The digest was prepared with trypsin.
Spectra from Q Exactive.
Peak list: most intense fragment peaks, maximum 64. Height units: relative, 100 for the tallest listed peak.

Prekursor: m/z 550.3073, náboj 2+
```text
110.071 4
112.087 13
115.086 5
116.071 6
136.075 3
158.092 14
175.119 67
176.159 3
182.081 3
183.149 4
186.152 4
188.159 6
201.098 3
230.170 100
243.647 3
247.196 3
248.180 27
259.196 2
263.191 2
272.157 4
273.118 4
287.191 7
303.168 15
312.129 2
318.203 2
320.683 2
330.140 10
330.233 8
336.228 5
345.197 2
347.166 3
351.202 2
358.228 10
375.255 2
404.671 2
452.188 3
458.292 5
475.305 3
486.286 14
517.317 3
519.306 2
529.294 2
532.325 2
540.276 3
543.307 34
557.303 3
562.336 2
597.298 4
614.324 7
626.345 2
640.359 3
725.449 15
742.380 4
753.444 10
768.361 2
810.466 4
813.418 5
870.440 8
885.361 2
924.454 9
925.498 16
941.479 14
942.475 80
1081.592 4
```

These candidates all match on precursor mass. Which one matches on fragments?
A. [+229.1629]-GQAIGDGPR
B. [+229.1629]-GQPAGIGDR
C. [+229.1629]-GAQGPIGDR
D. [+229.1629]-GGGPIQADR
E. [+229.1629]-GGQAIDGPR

Answer: C
b and y ions matched: 6 for A, 8 for B, 14 for C, 5 for D and 6 for E.

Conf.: firm, 99%
Explained peaks:
- 230.170: intact tag
- 175.119: y1+
- 543.307: b4+
- 925.498: b8+
- 725.449: a6+
- 486.286: b3+
- 158.092: y1-NH3+
- 112.087: R-NH3 immonium
- 330.140: y3-NH3+
- 753.444: b6+
- 358.228: b2+
- 330.233: a2+
- 614.324: y6+
- 287.191: b1+
- 458.292: a3+
- 813.418: y8+
- 810.466: b7+
- 273.118: y2-NH3+
- 597.298: y6-NH3+
- 742.380: y7+
- 557.303: y5+
- 347.166: y3+
- 640.359: b5+
- 540.276: y5-NH3+
- 259.196: a1+